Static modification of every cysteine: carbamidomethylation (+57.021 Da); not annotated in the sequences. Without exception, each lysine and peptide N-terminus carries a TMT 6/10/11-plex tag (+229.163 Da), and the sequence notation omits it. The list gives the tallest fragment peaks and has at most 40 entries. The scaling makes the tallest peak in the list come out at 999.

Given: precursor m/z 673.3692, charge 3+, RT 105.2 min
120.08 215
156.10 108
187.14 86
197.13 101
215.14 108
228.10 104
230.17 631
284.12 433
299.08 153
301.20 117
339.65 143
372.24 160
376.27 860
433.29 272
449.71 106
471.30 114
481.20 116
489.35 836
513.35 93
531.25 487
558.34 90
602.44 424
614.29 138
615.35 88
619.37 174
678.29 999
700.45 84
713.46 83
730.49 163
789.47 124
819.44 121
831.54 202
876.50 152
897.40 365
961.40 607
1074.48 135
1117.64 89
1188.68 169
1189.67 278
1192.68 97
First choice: GEDM[Oxidation]PADILTQILK
Estimated probability: 99%
Calculated monoisotopic mass: 2017.1171 Da
Share of listed intensity explained: 68%
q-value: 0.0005
Protein: Cholesterol 24-hydroxylase (Cyp46a1, Q9WVK8)
Location: 268-281
Taxon: Mus musculus
Stretches of unproven order: G1-D3, P5-D7
Marked peaks: 187.14 (internal-LT-CO), 197.13 (internal-LT-H2O), 215.14 (internal-LT), 230.17 (whole tag), 284.12 (internal-PAD), 376.27 (y1), 489.35 (y2), 531.25 (b3), 602.44 (y3), 614.29 (b4-CH4SO), 678.29 (b4), 713.46 (y4-NH3), 730.49 (y4), 831.54 (y5), 897.40 (b7-CH4SO), 961.40 (b7), 1074.48 (b8)

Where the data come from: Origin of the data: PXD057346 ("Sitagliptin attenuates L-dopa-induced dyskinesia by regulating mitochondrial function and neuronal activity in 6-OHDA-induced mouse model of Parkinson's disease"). This one is from Mus musculus. Sample conditions: run type: fraction series; material: striatum; mixed conditions: vehicle + L-dopa and sitagliptin + L-dopa; fraction: fraction 01. The proteins were cleaved with trypsin. The peptide ions were fragmented by HCD; the mass spectrometer was Orbitrap Exploris 240.